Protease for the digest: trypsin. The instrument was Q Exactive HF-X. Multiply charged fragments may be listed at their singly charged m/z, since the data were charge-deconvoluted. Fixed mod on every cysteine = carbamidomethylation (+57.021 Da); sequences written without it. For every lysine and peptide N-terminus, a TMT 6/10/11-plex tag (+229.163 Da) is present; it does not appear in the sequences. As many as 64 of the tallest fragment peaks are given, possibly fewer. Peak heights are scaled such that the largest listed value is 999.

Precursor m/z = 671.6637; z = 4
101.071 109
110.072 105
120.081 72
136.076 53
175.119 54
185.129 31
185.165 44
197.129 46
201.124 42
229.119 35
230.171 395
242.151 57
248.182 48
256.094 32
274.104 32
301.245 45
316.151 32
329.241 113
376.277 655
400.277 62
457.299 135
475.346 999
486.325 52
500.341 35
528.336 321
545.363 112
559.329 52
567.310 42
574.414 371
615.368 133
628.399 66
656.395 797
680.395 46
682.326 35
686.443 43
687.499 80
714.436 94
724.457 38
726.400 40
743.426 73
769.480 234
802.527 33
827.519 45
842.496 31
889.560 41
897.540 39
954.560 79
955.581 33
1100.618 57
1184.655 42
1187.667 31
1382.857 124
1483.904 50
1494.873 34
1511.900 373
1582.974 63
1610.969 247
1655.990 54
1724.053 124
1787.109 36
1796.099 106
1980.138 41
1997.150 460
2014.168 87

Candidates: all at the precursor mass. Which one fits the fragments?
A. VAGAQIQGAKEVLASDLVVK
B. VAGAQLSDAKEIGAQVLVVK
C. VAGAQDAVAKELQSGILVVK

A fits best. b and y ions with a match: 20 for A, 11 for B and 10 for C.

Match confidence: 0.99
Fragment ions:
376.277,y1
475.346,y2
574.414,y3
687.499,y4
802.527,y5
889.560,y6
1787.109,y13
329.241,b1
400.277,b2
457.299,b3
528.336,b4
656.395,b5
769.480,b6
897.540,b7
954.560,b8
1382.857,b10
1511.900,b11
1610.969,b12
1724.053,b13
1997.150,b16
1494.873,b11-NH3
1980.138,b16-NH3
301.245,a1
500.341,a4
628.399,a5
1483.904,a11
1582.974,a12
185.129,LA internal
201.124,EV-CO internal
229.119,EV internal
242.151,QI internal
256.094,ASD-H2O internal
274.104,ASD internal
316.151,SDL internal
486.325,GAK internal
615.368,GAKE internal
101.071,immonium Q
230.171,cleaved tag